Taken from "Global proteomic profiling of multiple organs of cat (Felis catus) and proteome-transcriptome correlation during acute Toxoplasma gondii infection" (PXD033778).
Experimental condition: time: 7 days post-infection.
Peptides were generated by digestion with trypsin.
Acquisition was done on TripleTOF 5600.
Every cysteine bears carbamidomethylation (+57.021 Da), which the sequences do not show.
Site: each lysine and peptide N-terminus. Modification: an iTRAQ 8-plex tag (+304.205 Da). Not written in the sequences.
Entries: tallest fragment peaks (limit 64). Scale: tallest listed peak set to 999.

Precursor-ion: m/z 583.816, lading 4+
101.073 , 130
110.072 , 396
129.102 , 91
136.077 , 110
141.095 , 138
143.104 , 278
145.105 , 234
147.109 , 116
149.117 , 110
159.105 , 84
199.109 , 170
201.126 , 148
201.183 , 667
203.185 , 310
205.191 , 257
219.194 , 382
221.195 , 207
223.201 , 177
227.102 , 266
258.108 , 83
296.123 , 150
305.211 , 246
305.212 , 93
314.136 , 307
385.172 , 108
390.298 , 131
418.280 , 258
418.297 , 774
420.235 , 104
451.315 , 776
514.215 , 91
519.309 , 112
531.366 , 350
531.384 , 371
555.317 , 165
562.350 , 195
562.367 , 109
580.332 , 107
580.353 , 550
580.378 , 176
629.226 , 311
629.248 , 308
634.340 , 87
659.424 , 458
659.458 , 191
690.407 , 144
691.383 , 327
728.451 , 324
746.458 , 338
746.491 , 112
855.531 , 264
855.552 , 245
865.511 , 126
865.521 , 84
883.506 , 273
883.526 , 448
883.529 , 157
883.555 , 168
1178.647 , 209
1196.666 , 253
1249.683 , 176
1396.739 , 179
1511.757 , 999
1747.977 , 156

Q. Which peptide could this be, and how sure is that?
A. LIQSHPESAEDLQEK
Match confidence: confident

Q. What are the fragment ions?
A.
ion	m/z
b11	1511.757
y1	451.315
b1	418.297
y2	580.353
imm. H	110.072
b2	531.384
b4	746.458
y3-NH3	691.383
b4-H2O	728.451
int(PES)	314.136
int(PE)	227.102
a5	855.531
b8	1196.666
b8-H2O	1178.647
y2-H2O	562.350
b10	1396.739
b9-H2O	1249.683
int(PE-CO)	199.109
b7(2+)	555.317
b5	883.529
int(PES-H2O)	296.123
y3-H2O	690.407
a1	390.298
int(PESA)	385.172
intact tag	305.212
int(PESAE)	514.215
b9(2+)	634.340
b5-H2O	865.521
int(QE)	258.108